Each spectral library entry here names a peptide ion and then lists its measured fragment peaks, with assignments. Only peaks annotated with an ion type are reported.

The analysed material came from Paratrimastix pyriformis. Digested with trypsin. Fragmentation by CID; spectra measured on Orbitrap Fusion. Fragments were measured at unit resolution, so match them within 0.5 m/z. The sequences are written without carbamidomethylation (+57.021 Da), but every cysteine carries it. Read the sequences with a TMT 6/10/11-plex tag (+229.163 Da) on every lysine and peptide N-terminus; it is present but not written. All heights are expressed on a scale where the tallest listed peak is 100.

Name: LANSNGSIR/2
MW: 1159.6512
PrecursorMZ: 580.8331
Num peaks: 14
175.12 8 y(1)
343.21 24 b(1)
414.36 13 b(2)
528.28 10 b(3)
546.25 11 y(5)
572.17 100 prec-18^2+
615.43 6 b(4)
633.36 11 y(6)
729.41 11 b(5)
747.33 20 y(7)
818.40 46 y(8)
855.39 12 b(7)-18
873.41 35 b(7)
986.54 24 b(8)
Confidence: confident, 99%

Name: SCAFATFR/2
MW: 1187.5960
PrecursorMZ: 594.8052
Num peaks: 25
175.14 14 y(1)
289.30 5 a(1)
305.25 19 y(2)-17
317.25 10 b(1)
322.24 8 y(2)
406.32 15 y(3)-17
423.23 7 y(3)
449.31 5 a(2)
477.25 21 b(2)
494.29 9 y(4)
520.31 6 a(3)
548.22 32 b(3)
549.27 13 b(3) isotope
585.85 100 prec-18^2+
641.29 14 y(5)
695.32 57 b(4)
712.40 19 y(6)
738.44 5 a(5)
766.44 72 b(5)
849.52 26 b(6)-18
867.50 76 b(6)
872.43 31 y(7)
996.58 25 b(7)-18
1014.54 24 b(7)
1015.53 5 b(7) isotope
Confidence: confident, 99%